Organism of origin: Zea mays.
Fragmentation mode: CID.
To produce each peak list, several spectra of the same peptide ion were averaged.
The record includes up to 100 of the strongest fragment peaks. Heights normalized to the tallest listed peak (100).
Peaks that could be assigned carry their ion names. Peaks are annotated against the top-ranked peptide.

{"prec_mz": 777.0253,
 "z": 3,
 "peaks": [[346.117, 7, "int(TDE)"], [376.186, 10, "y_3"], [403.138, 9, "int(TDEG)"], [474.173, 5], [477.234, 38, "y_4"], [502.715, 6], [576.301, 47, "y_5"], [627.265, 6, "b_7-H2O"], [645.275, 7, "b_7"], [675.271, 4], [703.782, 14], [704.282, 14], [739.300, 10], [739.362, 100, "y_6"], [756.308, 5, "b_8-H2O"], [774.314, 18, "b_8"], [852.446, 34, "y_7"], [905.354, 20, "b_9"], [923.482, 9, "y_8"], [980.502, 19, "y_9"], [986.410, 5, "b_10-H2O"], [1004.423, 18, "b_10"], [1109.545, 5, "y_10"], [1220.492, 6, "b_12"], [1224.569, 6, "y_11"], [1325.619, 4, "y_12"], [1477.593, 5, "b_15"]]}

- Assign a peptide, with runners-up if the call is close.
  ATGEQSAEMVTDEGAIYVTSNR 0.99